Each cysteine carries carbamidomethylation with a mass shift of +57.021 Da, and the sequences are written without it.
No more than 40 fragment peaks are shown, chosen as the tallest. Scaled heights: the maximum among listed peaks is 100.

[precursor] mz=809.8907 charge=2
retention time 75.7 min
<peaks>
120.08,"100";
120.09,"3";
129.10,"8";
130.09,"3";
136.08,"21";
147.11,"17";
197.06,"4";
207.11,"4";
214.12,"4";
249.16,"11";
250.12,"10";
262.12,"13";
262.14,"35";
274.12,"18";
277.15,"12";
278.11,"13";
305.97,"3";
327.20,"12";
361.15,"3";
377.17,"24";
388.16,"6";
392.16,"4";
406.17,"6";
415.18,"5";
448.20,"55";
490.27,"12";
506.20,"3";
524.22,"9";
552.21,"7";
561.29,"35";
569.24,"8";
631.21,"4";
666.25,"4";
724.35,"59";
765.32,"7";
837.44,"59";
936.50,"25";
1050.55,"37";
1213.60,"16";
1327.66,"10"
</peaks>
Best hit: GSFNYNVIYIADDK
Estimated probability: 99%
Mods: none | Molecular formula: C74H107N17O24 | Precursor error: -0.4 ppm | Intensity explained: 95% | Bonds covered: 11 of 13 | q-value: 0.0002 | Source protein: Spore coat protein (sipL, Q181G7) | Location: 62-75 | Stretches of unproven order: G1-F3
Explained peaks:
<peaks>
120.08,"100" = immonium F;
120.09,"3" = unassigned;
129.10,"8" = y1-18;
130.09,"3" = y1-17;
136.08,"21" = immonium Y;
147.11,"17" = y1;
197.06,"4" = unassigned;
207.11,"4" = unassigned;
214.12,"4" = internal NV;
249.16,"11" = internal IY-28;
250.12,"10" = internal NY-28;
262.12,"13" = internal FN;
262.14,"35" = y2;
274.12,"18" = b3-18;
277.15,"12" = internal IY;
278.11,"13" = internal NY;
305.97,"3" = unassigned;
327.20,"12" = internal NVI;
361.15,"3" = unassigned;
377.17,"24" = y3;
388.16,"6" = b4-18;
392.16,"4" = internal NYN;
406.17,"6" = b4;
415.18,"5" = internal IADD;
448.20,"55" = y4;
490.27,"12" = internal YNVI;
506.20,"3" = unassigned;
524.22,"9" = unassigned;
552.21,"7" = b5-17;
561.29,"35" = y5;
569.24,"8" = b5;
631.21,"4" = unassigned;
666.25,"4" = b6-17;
724.35,"59" = y6;
765.32,"7" = b7-17;
837.44,"59" = y7;
936.50,"25" = y8;
1050.55,"37" = y9;
1213.60,"16" = y10;
1327.66,"10" = y11
</peaks>

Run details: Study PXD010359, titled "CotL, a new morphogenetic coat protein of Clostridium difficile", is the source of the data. The material is from Clostridioides difficile 630. Conditions of this sample: strain: 630; material: spores; extract: total spore proteins, urea 8 M. Proteins were cut into peptides with trypsin. Measured on Q Exactive HF (HCD).